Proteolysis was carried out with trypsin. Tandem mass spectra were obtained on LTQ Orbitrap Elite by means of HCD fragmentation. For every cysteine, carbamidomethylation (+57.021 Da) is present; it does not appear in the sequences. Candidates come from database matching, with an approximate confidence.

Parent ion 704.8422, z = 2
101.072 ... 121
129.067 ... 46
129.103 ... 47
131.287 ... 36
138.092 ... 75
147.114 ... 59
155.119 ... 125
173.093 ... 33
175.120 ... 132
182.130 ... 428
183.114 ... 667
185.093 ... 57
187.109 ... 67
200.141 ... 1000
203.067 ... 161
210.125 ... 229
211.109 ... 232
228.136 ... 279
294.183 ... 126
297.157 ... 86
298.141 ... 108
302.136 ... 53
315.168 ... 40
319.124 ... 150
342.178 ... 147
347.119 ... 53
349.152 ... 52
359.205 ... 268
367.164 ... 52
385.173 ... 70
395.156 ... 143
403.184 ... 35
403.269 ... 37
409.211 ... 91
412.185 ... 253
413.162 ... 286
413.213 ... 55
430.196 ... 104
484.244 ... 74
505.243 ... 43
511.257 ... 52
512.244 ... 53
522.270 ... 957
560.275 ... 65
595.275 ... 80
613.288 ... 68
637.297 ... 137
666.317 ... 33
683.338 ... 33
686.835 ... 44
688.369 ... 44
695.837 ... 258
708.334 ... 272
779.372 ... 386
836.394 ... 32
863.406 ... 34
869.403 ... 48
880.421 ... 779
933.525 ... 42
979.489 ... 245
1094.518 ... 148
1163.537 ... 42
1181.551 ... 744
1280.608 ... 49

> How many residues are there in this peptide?
13 residues.

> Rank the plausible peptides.
QVSDVTAADYPSR 0.99

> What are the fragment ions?
a1 = 101.072; int(TA) = 173.093; y1 = 175.120; int(PS) = 185.093; int(VS) = 187.109; a2 = 200.141; int(SD) = 203.067; b2-H2O = 210.125; b2-NH3 = 211.109; b2 = 228.136; b3-H2O = 297.157; b3-NH3 = 298.141; int(VSD) = 302.136; b3 = 315.168; y3-NH3 = 342.178; y3 = 359.205; int(SDVT) = 403.184; b4-H2O = 412.185; b4 = 430.196; y4-NH3 = 505.243; b5-H2O = 511.257; y4 = 522.270; b6-NH3 = 613.288; y5 = 637.297; b7-H2O = 683.338; parent-H2O++ = 695.837; y6 = 708.334; y7 = 779.372; b9-H2O = 869.403; y8 = 880.421; y9 = 979.489; y10 = 1094.518; y11-H2O = 1163.537; y11 = 1181.551; y12 = 1280.608

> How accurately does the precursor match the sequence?
The calculated value is m/z 704.8388, and the resulting error is +4.8 ppm.

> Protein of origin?
NADH dehydrogenase [ubiquinone] iron-sulfur protein 3, mitochondrial (ALI1, A0A1D8PJ73), residues 118 to 130.

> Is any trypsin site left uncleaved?
The peptide contains none.

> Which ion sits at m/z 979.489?
m/z 979.489 is identified as y9, representing the last 9 residues (VTAADYPSR), charge 1+.